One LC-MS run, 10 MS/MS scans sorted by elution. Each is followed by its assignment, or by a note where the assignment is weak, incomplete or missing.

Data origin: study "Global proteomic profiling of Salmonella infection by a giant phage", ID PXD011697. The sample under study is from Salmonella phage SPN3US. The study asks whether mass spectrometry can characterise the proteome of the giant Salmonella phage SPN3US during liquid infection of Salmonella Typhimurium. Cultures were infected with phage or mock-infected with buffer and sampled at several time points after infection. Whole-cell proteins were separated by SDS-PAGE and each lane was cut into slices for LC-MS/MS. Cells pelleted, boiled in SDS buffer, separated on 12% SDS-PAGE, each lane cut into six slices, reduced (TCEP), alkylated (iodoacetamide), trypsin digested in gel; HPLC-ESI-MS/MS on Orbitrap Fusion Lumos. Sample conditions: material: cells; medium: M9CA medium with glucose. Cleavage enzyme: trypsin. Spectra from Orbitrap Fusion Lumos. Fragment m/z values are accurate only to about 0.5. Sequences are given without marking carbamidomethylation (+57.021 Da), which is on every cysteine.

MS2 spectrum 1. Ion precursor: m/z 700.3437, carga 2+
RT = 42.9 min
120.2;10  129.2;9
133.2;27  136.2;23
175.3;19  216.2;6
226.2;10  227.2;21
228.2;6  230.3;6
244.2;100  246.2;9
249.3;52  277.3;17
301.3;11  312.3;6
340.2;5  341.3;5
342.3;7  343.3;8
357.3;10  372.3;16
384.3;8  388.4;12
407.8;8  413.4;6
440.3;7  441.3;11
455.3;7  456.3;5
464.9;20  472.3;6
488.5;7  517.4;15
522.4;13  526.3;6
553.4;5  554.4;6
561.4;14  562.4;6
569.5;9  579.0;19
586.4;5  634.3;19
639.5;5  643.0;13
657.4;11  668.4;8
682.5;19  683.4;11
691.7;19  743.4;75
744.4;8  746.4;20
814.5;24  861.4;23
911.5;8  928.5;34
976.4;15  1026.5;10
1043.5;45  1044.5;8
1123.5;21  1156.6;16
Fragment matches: no ion series assigned
Sequence: no confident match
Observed mass: 1398.673 Da

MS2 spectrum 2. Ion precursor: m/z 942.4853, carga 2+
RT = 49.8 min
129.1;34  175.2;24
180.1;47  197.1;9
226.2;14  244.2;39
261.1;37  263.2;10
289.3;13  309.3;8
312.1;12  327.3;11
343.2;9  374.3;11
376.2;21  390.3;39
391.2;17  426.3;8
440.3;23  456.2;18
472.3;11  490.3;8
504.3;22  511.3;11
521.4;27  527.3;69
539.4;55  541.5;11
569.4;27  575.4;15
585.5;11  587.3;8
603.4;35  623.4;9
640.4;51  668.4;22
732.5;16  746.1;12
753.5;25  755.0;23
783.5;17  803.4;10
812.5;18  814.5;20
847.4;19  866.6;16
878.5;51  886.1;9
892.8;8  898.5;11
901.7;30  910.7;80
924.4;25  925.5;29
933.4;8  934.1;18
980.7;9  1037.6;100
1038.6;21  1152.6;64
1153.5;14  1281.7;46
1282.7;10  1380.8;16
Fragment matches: 175.2 [y1 +R] | 289.3 [y2 +N] | 390.3 [y3 +T] | 527.3 [y4 +H] | 640.4 [y5 +L] | 753.5 [y6 +I] | 866.6 [y7 +I] | 980.7 [y8 +N] | 1037.6 [y9 +G] | 1152.6 [y10 +N[Deamidated]] | 1281.7 [y11 +E] | 1380.8 [y12 +V] | 755.0 [y13^2 +K] | 812.5 [y14^2 +D] | 886.1 [y15^2 +M[Oxidation]] | 261.1 [b2 +LM[Oxidation]] | 376.2 [b3 +D] | 504.3 [b4 +K] | 603.4 [b5 +V] | 732.5 [b6 +E] | 847.4 [b7 +N[Deamidated]] | 623.4 [y5-NH3] | 746.1 [y13-H2O^2] | 585.5 [b5-H2O] | 575.4 [a5] | 933.4 [prec-H2O^2] | 1038.6 [y9 13C] | 1153.5 [y10 13C] | 1282.7 [y11 13C]
Sequence: LM[Oxidation]DKVEN[Deamidated]GNIILHTNR
P(correct): 0.98
Precursor error: -0.6 ppm | Observed mass: 1882.956 Da

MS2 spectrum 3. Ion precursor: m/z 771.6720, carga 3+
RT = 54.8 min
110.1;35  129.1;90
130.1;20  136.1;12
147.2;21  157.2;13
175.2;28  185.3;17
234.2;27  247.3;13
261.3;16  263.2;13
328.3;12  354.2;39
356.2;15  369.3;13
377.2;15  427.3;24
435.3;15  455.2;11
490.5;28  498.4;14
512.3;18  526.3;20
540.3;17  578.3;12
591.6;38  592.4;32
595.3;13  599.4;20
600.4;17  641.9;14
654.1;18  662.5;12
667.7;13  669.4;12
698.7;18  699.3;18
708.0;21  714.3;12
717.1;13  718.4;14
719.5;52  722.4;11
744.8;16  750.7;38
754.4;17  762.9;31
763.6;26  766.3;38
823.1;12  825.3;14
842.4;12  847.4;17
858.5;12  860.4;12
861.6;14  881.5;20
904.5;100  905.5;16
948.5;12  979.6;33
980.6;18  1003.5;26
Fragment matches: 147.2 [y1 +K] | 234.2 [y2 +S] | 714.3 [y5 +DFW[Dioxidation]] | 842.4 [y6 +Q] | 979.6 [y7 +H] | 717.1 [y11^2] | 823.1 [y13^2 +LV] | 669.4 [b5] | 881.5 [b7 +LV] | 129.1 [y1-H2O] | 435.3 [y3-NH3] | 526.3 [a4] | 754.4 [a6] | 599.4 [y4 or b10^2] | 110.1 [imm(H)] | 136.1 [imm(Y)]
Sequence: KYDM[Oxidation]DLVVCGHHQDFW[Dioxidation]SK
P(correct): 0.90
Precursor error: -2.1 ppm | Observed mass: 2311.994 Da

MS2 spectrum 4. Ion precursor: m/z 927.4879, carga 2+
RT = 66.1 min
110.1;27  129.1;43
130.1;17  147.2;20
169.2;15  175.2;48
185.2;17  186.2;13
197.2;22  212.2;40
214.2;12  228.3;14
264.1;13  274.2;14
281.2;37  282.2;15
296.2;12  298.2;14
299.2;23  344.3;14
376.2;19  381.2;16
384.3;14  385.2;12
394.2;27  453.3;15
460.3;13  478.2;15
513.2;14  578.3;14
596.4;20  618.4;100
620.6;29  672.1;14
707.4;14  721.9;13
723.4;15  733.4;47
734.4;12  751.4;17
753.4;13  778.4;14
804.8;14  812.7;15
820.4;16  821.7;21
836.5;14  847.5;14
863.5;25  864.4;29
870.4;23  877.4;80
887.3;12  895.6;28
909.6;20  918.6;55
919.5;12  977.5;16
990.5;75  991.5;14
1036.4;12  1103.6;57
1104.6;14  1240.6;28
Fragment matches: 175.2 [y1 +R] | 274.2 [y2 +V] | 460.3 [y4 +SV] | 618.4 [y6 +AS] | 733.4 [y7 +N[Deamidated]] | 820.4 [y8 +S] | 877.4 [y9 +G] | 990.5 [y10 +L] | 1103.6 [y11 +L] | 1240.6 [y12 +H] | 721.9 [y14^2 +TT] | 778.4 [y15^2 +I] | 870.4 [y17^2 +PS] | 212.2 [b2 +NP] | 299.2 [b3 +S] | 513.2 [b5 +IT] | 751.4 [b7 +TH] | 864.4 [b8 +L] | 977.5 [b9 +L] | 281.2 [b3-H2O] | 394.2 [b4-H2O] | 596.4 [b6-H2O] | 847.5 [b8-NH3] | 384.3 [a4] | 723.4 [a7] | 836.5 [a8] | 918.6 [prec-H2O^2] | 110.1 [imm(H)] | 991.5 [y10 13C]
Sequence: NPSITTHLLGSN[Deamidated]ASSVVR
P(correct): 0.98
Precursor error: -1.6 ppm | Observed mass: 1852.961 Da

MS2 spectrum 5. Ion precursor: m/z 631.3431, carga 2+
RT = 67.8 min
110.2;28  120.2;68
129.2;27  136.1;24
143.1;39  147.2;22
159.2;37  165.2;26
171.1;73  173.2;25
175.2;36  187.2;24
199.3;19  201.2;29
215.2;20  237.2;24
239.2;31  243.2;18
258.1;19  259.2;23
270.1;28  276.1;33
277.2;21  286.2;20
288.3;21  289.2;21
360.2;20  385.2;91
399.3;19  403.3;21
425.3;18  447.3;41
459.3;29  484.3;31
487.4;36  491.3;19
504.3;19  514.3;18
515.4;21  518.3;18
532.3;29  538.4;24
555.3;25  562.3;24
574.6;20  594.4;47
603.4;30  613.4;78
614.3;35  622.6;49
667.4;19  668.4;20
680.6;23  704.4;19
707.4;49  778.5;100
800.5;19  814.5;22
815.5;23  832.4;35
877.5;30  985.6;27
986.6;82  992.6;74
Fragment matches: 147.2 [y1 +K] | 289.2 [y3 +AA] | 447.3 [y5 +GT] | 594.4 [y6 +F] | 707.4 [y7 +L] | 778.5 [y8 +A] | 877.5 [y9 +V] | 992.6 [y10 +D] | 171.1 [b2 +[Acetyl]-GA] | 270.1 [b3 +V] | 385.2 [b4 +D] | 484.3 [b5 +V] | 555.3 [b6 +A] | 668.4 [b7 +L] | 815.5 [b8 +F] | 129.2 [y1-H2O] | 143.1 [a2] | 622.6 [prec-H2O^2] | 120.2 [imm(F)]
Sequence: [Acetyl]-GAVDVALFGTAAK
P(correct): 0.85
Could also be: anything else [0.15]
Precursor error: +0.2 ppm | Observed mass: 1260.672 Da

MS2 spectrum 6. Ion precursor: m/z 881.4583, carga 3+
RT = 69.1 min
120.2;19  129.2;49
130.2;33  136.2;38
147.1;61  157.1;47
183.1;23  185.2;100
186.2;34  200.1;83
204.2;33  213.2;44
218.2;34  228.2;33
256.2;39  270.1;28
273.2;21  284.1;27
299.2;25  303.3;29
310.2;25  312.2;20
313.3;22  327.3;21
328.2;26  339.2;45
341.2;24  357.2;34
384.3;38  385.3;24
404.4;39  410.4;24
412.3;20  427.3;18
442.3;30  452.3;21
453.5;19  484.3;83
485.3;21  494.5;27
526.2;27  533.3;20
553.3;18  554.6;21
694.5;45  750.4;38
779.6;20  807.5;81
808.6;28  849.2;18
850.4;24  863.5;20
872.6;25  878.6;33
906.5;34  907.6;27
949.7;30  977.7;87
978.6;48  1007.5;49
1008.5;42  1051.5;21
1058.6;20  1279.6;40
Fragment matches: 147.1 [y1 +K] | 218.2 [y2 +A] | 750.4 [y7] | 1051.5 [y10 +PGM[Oxidation]] | 526.2 [y10^2] | 256.2 [b2 +VR] | 185.2 [b3^2 +I] | 484.3 [b4 +D] | 694.5 [b6 +PI] | 807.5 [b7 +I] | 404.4 [b7^2] | 906.5 [b8 +V] | 977.7 [b9 +A] | 200.1 [y2-H2O] | 299.2 [y3-H2O] | 228.2 [a2] | 341.2 [a3] | 949.7 [a9] | 485.3 [b4 13C] | 808.6 [b7 13C] | 978.6 [b9 13C]
Sequence: VRIDPIIVAPDGSLSGPGM[Oxidation]ACTTVAK with an M+1 precursor
P(correct): 0.99
Observed mass: 2641.353 Da (M+1 peak)

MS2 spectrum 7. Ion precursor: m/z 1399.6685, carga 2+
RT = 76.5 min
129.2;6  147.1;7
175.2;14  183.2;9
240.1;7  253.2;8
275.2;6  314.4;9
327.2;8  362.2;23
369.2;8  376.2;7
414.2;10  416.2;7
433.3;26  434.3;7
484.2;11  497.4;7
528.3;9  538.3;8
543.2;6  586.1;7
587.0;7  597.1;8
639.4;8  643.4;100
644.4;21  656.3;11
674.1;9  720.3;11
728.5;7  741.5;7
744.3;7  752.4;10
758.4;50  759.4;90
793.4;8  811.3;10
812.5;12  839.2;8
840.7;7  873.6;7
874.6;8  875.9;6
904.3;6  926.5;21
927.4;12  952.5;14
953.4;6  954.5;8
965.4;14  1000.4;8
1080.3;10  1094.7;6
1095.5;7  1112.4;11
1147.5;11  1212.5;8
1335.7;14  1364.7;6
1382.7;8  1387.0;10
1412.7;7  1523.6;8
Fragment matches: 147.1 [y1 +K] | 275.2 [y2 +Q] | 362.2 [y3 +S] | 433.3 [y4 +A] | 643.4 [y6 +PI] | 1147.5 [y10] | 674.1 [b6] | 811.3 [b7 +H] | 926.5 [b8 +D] | 1112.4 [b10 +GE] | 129.2 [y1-H2O] | 416.2 [y4-NH3] | 528.3 [y5-H2O] | 1000.4 [y9-H2O] | 741.5 [y14-H2O^2] | 543.2 [b5-H2O] | 656.3 [b6-H2O] | 793.4 [b7-H2O] | 965.4 [b9-H2O] | 1095.5 [b10-NH3] | 434.3 [y4 13C] | 644.4 [y6 13C] | 927.4 [b8 13C]
Sequence: ECGLTLHDGEVSLPAAEDM[Oxidation]LPIASQK with an M+1 precursor
P(correct): 0.90
Observed mass: 2797.322 Da (M+1 peak)

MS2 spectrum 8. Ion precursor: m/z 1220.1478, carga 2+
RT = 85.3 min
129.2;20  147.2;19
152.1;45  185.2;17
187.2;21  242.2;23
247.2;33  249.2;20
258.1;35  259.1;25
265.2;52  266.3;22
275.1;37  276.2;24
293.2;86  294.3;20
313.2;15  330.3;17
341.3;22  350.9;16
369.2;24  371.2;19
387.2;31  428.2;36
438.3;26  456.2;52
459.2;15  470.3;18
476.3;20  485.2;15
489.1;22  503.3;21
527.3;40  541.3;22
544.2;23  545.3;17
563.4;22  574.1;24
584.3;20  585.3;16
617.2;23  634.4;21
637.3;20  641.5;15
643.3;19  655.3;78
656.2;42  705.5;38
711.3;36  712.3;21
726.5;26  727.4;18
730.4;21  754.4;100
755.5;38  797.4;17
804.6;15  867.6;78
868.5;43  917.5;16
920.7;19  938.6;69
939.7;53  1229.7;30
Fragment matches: 147.2 [y1 +K] | 476.3 [y4 +TVE] | 563.4 [y5 +S] | 634.4 [y6 +A] | 705.5 [y7 +A] | 804.6 [y8 +V] | 917.5 [y9 +L] | 129.2 [y1-H2O]
Sequence: [Carbamyl]-HIYAQVIAPNGSEVLVAASTVEK
P(correct): 0.30
Could also be: anything else [0.70]
Observed mass: 2438.281 Da

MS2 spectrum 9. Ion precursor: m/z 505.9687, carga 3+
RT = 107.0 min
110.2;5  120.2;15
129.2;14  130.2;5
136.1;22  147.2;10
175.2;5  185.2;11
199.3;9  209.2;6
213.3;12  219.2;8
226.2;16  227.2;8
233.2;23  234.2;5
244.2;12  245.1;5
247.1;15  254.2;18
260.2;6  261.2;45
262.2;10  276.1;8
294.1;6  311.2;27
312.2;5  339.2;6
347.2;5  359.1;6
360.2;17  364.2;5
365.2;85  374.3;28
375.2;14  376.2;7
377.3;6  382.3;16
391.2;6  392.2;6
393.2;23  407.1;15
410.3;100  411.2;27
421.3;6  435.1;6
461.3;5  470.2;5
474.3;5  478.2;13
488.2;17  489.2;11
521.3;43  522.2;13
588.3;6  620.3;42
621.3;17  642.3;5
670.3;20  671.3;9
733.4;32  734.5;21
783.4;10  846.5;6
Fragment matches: 147.2 [y1 +K] | 261.2 [y2 +N] | 374.3 [y3 +L] | 521.3 [y4 +F] | 620.3 [y5 +V] | 733.4 [y6 +I] | 846.5 [y7 +I] | 254.2 [b2 +[Delta:H(2)C(2)]-QV] | 311.2 [b3 +G] | 410.3 [b4 +V] | 670.3 [b6 +PY] | 783.4 [b7 +I] | 129.2 [y1-H2O] | 244.2 [y2-NH3] | 294.1 [b3-NH3] | 393.2 [b4-NH3] | 226.2 [a2] | 382.3 [a4] | 120.2 [imm(F)] | 136.1 [imm(Y)] | 411.2 [b4 13C] | 522.2 [y4 13C] | 621.3 [y5 13C] | 671.3 [b6 13C]
Sequence: [Delta:H(2)C(2)]-QVGVPYIIVFLNK
P(correct): 0.90
Precursor error: -1.2 ppm | Observed mass: 1514.884 Da

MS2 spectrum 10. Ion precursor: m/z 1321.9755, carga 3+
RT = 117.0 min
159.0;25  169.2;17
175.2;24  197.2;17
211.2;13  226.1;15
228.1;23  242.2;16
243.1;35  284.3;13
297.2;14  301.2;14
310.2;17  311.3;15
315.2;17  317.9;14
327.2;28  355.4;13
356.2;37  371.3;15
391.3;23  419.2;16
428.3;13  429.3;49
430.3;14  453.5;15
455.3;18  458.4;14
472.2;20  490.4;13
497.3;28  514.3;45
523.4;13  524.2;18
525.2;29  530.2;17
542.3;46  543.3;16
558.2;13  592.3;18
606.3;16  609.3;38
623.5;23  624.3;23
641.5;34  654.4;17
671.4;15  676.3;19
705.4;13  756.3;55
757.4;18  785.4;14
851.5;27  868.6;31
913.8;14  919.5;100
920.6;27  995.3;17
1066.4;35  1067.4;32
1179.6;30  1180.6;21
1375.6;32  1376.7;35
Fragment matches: 175.2 [y1 +R] | 391.3 [y3 +SE] | 609.3 [y4 +W[Dioxidation]] | 756.3 [y5 +F] | 919.5 [y6 +Y] | 1066.4 [y7 +F] | 1179.6 [y8 +L] | 1375.6 [y10 +PV] | 315.2 [b3 +SVQ] | 429.3 [b4 +N] | 542.3 [b5 +I] | 641.5 [b6 +V] | 868.6 [b8 +NI] | 592.3 [y4-NH3] | 169.2 [b2-H2O] | 297.2 [b3-H2O] | 623.5 [b6-H2O] | 851.5 [b8-NH3] | 430.3 [b4 13C] | 543.3 [b5 13C] | 757.4 [y5 13C] | 920.6 [y6 13C] | 1180.6 [y8 13C] | 1376.7 [y10 13C]
Sequence: SVQNIVNINESNLQQTLEQSM[Oxidation]TTPVLFYFW[Dioxidation]SER
P(correct): 0.40
Could also be: anything else [0.60]
Observed mass: 3962.905 Da